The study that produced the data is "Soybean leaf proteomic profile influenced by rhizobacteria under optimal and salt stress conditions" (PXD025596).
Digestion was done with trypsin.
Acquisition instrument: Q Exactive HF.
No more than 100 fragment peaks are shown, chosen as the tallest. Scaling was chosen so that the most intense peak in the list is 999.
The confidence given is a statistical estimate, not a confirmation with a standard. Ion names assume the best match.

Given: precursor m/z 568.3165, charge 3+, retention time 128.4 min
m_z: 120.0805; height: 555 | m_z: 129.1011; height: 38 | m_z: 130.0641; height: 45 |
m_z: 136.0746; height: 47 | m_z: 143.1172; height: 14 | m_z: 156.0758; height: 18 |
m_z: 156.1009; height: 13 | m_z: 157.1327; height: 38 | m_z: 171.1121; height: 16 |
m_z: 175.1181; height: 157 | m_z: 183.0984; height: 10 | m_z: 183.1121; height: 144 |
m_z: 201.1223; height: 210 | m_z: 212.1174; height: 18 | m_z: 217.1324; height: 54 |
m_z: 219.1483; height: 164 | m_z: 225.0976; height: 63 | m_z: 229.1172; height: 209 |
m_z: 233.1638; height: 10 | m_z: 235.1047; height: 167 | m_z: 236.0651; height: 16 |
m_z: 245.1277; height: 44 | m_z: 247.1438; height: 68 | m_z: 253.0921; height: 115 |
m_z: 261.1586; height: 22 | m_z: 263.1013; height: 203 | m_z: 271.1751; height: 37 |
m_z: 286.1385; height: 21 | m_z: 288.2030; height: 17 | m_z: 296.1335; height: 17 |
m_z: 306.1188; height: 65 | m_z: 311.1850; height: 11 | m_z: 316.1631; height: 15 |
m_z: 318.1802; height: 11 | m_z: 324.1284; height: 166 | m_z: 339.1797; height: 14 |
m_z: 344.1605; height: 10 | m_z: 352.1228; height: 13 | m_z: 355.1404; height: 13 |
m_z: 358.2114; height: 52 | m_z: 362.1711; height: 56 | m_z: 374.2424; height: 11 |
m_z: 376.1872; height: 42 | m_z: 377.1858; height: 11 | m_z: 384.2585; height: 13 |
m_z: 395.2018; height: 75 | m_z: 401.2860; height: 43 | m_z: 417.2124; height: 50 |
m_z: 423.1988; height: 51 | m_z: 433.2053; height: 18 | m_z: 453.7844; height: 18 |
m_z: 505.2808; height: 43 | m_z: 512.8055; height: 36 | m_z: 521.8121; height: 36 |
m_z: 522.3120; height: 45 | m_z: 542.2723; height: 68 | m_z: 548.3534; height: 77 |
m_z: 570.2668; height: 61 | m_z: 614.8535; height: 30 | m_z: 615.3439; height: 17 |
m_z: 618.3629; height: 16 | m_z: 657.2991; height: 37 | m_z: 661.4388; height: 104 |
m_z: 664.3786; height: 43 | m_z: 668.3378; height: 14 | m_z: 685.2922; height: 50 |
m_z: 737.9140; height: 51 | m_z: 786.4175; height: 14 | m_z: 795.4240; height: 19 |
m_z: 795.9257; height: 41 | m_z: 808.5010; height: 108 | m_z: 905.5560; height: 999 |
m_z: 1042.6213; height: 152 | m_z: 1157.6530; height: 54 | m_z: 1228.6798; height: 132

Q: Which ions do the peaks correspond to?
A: imm F at 120.0805; int VA-CO at 143.1172; int VA at 171.1121; y1 at 175.1181; a2 at 201.1223; int PF-CO at 217.1324; int FV-CO at 219.1483; int DH-CO at 225.0976; b2 at 229.1172; int FL-CO at 233.1638; int DF-CO at 235.1047; int PF at 245.1277; int FV at 247.1438; int DH at 253.0921; int FL at 261.1586; int DF at 263.1013; y2-NH3 at 271.1751; int VAD at 286.1385; y2 at 288.2030; int FVA at 318.1802; int ADH at 324.1284; int PFL at 358.2114; int DFV at 362.1711; int LFL at 374.2424; b3 at 376.1872; y3-NH3 at 384.2585; y3 at 401.2860; int VADH at 423.1988; int DFVA at 433.2053; int PFLF at 505.2808; y8²⁺ at 521.8121; y8²⁺ 13C at 522.3120; y4 at 548.3534; y10²⁺ at 614.8535; int PFLFL at 618.3629; y5 at 661.4388; y11²⁺ at 664.3786; y12²⁺ at 737.9140; y13-H2O²⁺ at 786.4175; y13²⁺ at 795.4240; y6 at 808.5010; y7 at 905.5560; y8 at 1042.6213; y9 at 1157.6530; y10 at 1228.6798

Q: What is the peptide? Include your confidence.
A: IDFVADHPFLFLIR
Probability: 0.99

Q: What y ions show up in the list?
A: y1, y2, y3, y4, y5, y6, y7, y8, y9, y10, y11, y12 and y13.